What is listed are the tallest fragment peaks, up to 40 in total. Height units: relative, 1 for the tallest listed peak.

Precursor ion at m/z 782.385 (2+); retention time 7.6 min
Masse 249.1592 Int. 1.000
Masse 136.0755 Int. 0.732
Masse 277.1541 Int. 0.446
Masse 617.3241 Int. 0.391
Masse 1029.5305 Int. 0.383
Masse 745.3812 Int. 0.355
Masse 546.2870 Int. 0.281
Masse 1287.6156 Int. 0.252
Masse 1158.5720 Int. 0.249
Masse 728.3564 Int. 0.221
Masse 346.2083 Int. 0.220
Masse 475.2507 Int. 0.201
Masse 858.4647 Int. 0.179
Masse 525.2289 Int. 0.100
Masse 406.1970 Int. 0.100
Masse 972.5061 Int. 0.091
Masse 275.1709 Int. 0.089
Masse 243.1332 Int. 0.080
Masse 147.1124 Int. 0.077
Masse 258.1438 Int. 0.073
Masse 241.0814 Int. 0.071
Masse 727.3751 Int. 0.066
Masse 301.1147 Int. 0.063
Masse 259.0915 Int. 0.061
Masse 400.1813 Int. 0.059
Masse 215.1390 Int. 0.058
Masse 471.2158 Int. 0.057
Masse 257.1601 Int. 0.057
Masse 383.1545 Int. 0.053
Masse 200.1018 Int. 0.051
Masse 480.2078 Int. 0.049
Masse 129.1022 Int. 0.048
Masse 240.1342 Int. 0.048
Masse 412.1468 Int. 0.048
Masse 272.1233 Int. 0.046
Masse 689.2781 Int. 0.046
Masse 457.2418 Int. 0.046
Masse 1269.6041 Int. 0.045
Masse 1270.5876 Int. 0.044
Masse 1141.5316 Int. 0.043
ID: YLEEGNIQAAEAQK
How sure: firm
Modifications: none
Chemical formula: C67H106N18O25
Matched intensity: 94%
Cleavages seen: 12 of 13
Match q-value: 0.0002
Order not shown by the fragments: Y1-L2
Interpreted peaks:
ion	m/z
y(1)-18	129.1022
imm Y	136.0755
y(1)	147.1124
internal QA	200.1018
internal LE-28	215.1390
internal EE-18	241.0814
internal LE	243.1332
a(2)	249.1592
y(2)-18	257.1601
y(2)-17	258.1438
internal EE	259.0915
internal AAE	272.1233
y(2)	275.1709
b(2)	277.1541
internal EGN	301.1147
y(3)	346.2083
internal QAAE	400.1813
b(3)	406.1970
y(4)-18	457.2418
y(4)	475.2507
y(5)	546.2870
y(6)	617.3241
b(6)-17	689.2781
y(7)-18	727.3751
y(7)-17	728.3564
y(7)	745.3812
y(8)	858.4647
y(9)	972.5061
y(10)	1029.5305
y(11)	1158.5720
y(12)-18	1269.6041
y(12)-17	1270.5876
y(12)	1287.6156

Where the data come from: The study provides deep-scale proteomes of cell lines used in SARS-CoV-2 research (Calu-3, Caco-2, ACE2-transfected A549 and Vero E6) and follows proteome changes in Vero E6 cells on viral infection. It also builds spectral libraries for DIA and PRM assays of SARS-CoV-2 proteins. Proteins were proteolysed with trypsin. Acquired on Orbitrap Fusion Lumos.